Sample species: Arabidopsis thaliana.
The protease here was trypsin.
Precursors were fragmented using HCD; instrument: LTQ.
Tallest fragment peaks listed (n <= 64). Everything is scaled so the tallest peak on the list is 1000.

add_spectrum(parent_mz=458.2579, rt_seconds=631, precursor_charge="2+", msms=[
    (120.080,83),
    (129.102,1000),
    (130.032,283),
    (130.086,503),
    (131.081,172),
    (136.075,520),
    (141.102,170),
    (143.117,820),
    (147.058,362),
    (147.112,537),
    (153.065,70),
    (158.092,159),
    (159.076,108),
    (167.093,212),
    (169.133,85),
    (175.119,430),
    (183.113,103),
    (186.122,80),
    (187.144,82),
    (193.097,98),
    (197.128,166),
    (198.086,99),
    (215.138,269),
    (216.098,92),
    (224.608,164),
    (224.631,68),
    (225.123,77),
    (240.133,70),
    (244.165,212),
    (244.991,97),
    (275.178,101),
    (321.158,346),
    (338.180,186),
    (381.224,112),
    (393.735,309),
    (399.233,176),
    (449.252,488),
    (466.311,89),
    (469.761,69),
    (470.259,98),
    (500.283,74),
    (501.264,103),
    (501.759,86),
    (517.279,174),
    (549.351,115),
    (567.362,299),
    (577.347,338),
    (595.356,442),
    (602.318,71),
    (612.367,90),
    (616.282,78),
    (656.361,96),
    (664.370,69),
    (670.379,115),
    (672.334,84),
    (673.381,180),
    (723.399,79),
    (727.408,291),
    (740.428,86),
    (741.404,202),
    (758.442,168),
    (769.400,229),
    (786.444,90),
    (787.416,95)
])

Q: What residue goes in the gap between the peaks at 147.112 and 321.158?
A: That is a gap of 174.046, so it matches cysteine (C) with propionamide (residue mass 174.046).

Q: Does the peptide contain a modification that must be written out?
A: Yes. The peptide carries the following: propionamide on C6.

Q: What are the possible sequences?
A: EIRPVC[Propionamide]K (very likely, 90%)

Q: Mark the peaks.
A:
mz,ion
147.112,y(1)
321.158,y(2)
517.279,y(4)
673.381,y(5)
393.735,y(6)++
399.233,b(3)
595.356,b(5)
769.400,b(6)
129.102,y(1)-H2O
130.086,y(1)-NH3
225.123,b(2)-H2O
381.224,b(3)-H2O
240.133,b(4)-NH3++
577.347,b(5)-H2O
215.138,a(2)
567.362,a(5)
741.404,a(6)
449.252,precursor-H2O++
466.311,internal IRPV

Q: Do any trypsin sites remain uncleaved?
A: Missed cleavages: none.

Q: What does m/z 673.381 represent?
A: For m/z 673.381, the assignment is y(5): the last 5 residues (RPVCK), charge 1+.

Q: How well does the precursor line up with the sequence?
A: Calc. m/z 458.2577, error +0.5 ppm.

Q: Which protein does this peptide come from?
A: DEAD-box ATP-dependent RNA helicase 56 (RH56, Q9LFN6), residues 235 to 241 (not unique: other genes encoding it, 5).